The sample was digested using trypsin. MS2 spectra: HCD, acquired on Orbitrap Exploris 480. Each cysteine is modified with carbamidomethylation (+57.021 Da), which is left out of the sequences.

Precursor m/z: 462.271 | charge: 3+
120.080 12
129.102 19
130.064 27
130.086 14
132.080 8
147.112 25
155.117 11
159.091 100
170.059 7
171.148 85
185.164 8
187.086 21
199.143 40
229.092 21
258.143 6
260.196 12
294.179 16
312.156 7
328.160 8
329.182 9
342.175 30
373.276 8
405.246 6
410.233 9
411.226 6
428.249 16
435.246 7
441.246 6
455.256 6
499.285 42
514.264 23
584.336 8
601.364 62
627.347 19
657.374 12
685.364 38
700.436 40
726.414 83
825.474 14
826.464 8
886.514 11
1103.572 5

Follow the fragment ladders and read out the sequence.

The precursor's neutral mass is 1383.791 Da, given m/z 462.271 and charge 3+.

y series, read from the C-terminus, starting from water plus a proton (19.018):
y1 147.112: +128.094 = K
y2 260.196: +113.084 = L/I
y3 373.276: +113.080 = L/I
y5 601.364: +228.088 = a gap that fits M + P, or N + N (order open)
y6 700.436: +99.072 = V
y7 886.514: +186.078 = W
The gap from the last y ion to the whole peptide (MH+) is 498.28, which corresponds to unidentified residues

b ladder as read from the N-terminus, with a proton (1.007) as the base:
b2 258.143: +257.136 = a gap that fits A + W, or E + K, or R + T (order open)
b3 329.182: +71.039 = A
b4 428.249: +99.067 = V
b5 499.285: +71.036 = A
b6 685.364: +186.079 = W

That gives <gap 257.136>AVAWV<gap 228.088>LLK; these steps do not settle the rest. Each L may be isoleucine.

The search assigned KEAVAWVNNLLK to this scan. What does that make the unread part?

257.136: KE, 257.138 by calculation
228.088: NN, 228.086 by calculation
Calculated mass 1383.787 Da; observed 1383.791 Da.

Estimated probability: 0.99
Assigned peaks: 147.112: y1, 260.196: y2, 373.276: y3, 601.364: y5, 700.436: y6, 886.514: y7, 258.143: b2, 329.182: b3, 428.249: b4, 499.285: b5, 685.364: b6, 129.102: y1-H2O, 130.086: y1-NH3, 584.336: y5-NH3, 435.246: y7-NH3++, 312.156: b3-NH3, 410.233: b4-H2O, 411.226: b4-NH3, 657.374: a6, 229.092: int(NN), 328.160: int(VNN), 342.175: int(NNL), 441.246: int(VNNL), 455.256: int(NNLL), 159.091: imm W